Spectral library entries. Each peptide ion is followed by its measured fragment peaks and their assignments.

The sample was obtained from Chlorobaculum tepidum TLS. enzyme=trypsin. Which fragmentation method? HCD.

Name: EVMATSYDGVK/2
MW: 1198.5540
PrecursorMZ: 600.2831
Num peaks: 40
183.112 9
199.107 3
201.123 28 a2
203.085 3
211.107 5 b2-18
227.102 12
228.134 8
229.118 13 b2
244.165 2
245.077 4
250.118 4
258.109 2
276.154 5
303.202 8 y3
341.145 4
342.148 8 b3-18
355.198 6
373.208 100
387.153 3
411.703 3 y8-18^2+
418.230 3 y4
423.198 3
454.227 2
470.224 4
473.246 3
487.252 7
498.219 3
581.294 2 y5
587.290 5
608.784 3
668.326 9 y6
700.374 11
769.373 19 y7
806.397 7
813.457 5
822.401 4 y8-18
840.410 19 y8
921.424 7
971.451 15 y9
1094.477 4
Assignment confidence: almost certain

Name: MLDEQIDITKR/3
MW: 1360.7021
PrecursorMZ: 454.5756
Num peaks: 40
183.113 17
197.128 14
201.087 10
201.123 14 internal LD-28
217.082 27 internal DE-28
217.137 89 a2
229.118 21 internal LD
235.144 59
240.098 11
245.076 23 internal DE
245.131 9 b2
260.197 10
262.103 9
284.088 9
316.129 36
323.682 9
331.234 15
355.125 10 internal DEQ-18
361.184 10
373.136 19 internal DEQ
404.262 34 y3
428.255 10 y7-18^2+
428.750 16 y7-17^2+
429.213 24
442.243 10
471.741 24
474.267 13
486.219 9 internal LDEQ
500.251 9
517.345 44 y4
549.308 12
559.297 10 y9^2+
632.372 100 y5
646.355 78
648.382 10
661.358 13
691.300 10
745.456 63 y6
856.490 16 y7-17
873.515 24 y7
Assignment confidence: almost certain